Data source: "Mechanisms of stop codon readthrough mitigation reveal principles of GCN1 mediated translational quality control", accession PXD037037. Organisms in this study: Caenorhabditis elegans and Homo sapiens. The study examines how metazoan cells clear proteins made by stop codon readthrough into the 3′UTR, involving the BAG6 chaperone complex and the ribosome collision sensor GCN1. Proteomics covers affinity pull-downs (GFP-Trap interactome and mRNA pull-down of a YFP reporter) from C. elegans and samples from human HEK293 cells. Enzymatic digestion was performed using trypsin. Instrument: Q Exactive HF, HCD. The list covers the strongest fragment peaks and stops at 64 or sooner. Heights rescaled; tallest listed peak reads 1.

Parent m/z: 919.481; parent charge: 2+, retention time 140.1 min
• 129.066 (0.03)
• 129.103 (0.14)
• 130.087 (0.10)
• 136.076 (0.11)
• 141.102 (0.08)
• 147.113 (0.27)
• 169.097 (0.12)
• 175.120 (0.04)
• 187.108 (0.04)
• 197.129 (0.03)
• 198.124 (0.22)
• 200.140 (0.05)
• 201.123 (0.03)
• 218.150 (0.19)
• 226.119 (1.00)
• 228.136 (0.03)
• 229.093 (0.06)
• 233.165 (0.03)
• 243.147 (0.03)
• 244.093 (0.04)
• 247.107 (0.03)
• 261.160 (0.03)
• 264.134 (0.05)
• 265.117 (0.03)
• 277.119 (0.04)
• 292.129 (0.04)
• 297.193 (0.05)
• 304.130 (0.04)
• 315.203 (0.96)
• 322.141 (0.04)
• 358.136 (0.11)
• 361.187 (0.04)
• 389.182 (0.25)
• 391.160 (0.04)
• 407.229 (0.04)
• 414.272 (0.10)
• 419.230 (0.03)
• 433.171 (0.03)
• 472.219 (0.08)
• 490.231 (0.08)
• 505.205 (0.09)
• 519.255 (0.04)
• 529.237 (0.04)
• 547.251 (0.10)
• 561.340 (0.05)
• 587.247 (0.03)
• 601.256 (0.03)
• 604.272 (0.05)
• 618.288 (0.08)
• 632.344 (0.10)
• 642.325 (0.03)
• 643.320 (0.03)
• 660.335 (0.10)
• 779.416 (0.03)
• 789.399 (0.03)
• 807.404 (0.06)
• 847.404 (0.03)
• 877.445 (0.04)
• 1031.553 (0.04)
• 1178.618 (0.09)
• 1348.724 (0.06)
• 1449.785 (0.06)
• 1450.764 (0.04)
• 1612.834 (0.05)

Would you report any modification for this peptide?
No, none to report.

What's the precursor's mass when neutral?
The expression (m/z − 1.00728) × 2 evaluates to 1836.947 Da.

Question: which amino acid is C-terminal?
Residue: lysine (K).

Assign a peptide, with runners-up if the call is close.
  PQYTGIFINNEFVPAK (very high)

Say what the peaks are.
147.113 y1
218.150 y2
315.203 y3
414.272 y4
561.340 y5
1031.553 y9
1178.618 y10
1348.724 y12
1449.785 y13
1612.834 y14
226.119 b2
389.182 b3
490.231 b4
547.251 b5
660.335 b6
807.404 b7
129.103 y1-H2O
130.087 y1-NH3
200.140 y2-H2O
201.123 y2-NH3
297.193 y3-H2O
472.219 b4-H2O
529.237 b5-H2O
642.325 b6-H2O
789.399 b7-H2O
198.124 a2
361.187 a3
519.255 a5
632.344 a6
141.102 int. PA-CO
169.097 int. PA
197.129 int. VP
228.136 int. IN
229.093 int. NN
233.165 int. IF-CO
244.093 int. NE
247.107 int. YT-H2O
261.160 int. IF
264.134 int. QY-CO
265.117 int. YT
277.119 int. EF
292.129 int. QY
304.130 int. YTG-H2O
322.141 int. YTG
358.136 int. NNE
391.160 int. NEF
419.230 int. TGIF
505.205 int. NNEF
136.076 immonium Y